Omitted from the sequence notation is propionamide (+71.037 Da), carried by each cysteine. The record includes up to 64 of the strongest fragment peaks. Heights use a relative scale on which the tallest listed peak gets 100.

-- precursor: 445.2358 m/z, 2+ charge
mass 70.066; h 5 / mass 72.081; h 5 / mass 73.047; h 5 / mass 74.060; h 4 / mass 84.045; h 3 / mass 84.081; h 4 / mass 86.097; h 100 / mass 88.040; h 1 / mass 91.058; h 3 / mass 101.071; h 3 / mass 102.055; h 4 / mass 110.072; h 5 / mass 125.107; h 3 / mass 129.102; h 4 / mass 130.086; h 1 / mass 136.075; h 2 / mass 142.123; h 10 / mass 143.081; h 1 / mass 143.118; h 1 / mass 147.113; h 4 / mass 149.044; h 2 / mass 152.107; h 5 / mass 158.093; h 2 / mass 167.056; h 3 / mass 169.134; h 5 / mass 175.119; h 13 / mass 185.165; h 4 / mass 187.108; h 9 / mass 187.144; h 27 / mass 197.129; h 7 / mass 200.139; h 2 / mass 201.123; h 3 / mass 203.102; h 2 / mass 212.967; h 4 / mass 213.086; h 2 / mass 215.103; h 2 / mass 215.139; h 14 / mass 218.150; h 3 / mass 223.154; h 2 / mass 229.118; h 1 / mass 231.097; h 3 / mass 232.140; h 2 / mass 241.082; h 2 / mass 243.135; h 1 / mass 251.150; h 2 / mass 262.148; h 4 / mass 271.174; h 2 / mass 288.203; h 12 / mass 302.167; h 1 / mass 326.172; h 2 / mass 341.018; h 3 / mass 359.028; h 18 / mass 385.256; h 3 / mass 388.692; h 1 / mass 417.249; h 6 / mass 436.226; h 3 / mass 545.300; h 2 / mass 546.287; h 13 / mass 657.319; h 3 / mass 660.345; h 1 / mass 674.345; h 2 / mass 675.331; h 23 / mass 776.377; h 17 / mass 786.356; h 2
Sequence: LTEEELR
Match confidence: secure
Lower-ranked matches: none
Bonds covered: 6 of 6; Neutral mass: 888.457 Da; Order not fixed by the main ion series: none
Interpreted peaks:
- 74.06: Imm-T
- 84.05: Imm-E-H2O
- 86.10: Imm-L/I
- 102.06: Imm-E
- 158.09: y1-NH3
- 175.12: y1
- 187.14: a2
- 197.13: b2-H2O
- 203.10: internal TE-CO
- 213.09: internal TE-H2O
- 215.14: b2
- 231.10: internal TE
- 243.14: internal EL
- 271.17: y2-NH3
- 288.20: y2
- 326.17: b3-H2O
- 388.69: y6++
- 417.25: y3
- 436.23: precursor-H2O++
- 546.29: y4
- 657.32: y5-H2O
- 675.33: y5
- 776.38: y6

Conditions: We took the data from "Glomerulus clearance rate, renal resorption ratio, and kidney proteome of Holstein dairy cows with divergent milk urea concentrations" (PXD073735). The specimen is from Bos taurus. The sample: strain: German Holstein; material: kidney cortex and medulla; medium: total mixed ration, 15% crude protein. The enzyme used for digestion was trypsin. Run on Q Exactive HF.